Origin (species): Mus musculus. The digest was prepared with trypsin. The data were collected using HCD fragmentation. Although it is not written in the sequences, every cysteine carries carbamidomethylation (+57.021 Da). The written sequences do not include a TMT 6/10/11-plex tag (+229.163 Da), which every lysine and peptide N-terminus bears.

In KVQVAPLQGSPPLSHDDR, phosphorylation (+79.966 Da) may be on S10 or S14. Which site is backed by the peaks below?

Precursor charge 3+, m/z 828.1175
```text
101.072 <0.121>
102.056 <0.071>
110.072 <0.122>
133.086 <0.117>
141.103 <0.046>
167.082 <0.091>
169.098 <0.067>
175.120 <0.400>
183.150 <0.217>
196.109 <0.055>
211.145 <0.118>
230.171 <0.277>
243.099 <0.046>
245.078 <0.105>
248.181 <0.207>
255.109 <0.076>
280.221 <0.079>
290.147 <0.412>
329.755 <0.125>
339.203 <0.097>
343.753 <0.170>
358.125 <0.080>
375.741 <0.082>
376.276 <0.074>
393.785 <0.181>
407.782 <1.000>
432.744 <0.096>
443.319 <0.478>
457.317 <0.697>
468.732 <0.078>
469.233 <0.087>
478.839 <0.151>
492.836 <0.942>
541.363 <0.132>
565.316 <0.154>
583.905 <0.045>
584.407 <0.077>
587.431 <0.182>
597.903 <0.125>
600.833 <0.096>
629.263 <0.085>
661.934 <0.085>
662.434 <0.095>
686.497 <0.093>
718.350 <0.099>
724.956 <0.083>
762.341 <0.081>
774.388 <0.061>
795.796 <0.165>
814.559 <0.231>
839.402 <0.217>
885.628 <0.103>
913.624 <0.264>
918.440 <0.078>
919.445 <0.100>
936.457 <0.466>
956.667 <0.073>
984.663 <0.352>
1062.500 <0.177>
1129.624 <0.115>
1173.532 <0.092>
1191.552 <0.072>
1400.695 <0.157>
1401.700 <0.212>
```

The modification lies on S10, hence KVQVAPLQGS[+79.9663]PPLSHDDR. y5 at 629.263, y7 at 839.402 and y8 at 936.457: consistent with S10, not with S14.

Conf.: very strong, 99%
Explained peaks:
407.782 b3++
492.836 b5++
457.317 b4++
936.457 y8
290.147 y2
175.120 y1
984.663 b5
230.171 cleaved tag
913.624 b4
814.559 b3
183.150 internal PL-CO
839.402 y7
1401.700 y13-H3PO4 isotope
587.431 b1
1062.500 y10-H3PO4
343.753 b2++
1400.695 y13-H3PO4
541.363 b6++
597.903 b7++
110.072 immonium H
101.072 immonium Q
211.145 internal PL
885.628 a4
339.203 internal PLQ
662.434 b8++ isotope
686.497 b2
469.233 y8++ isotope
629.263 y5
661.934 b8++
724.956 b10-H3PO4++
918.440 y8-H2O
468.732 y8++
956.667 a5
169.098 internal AP
141.103 internal AP-CO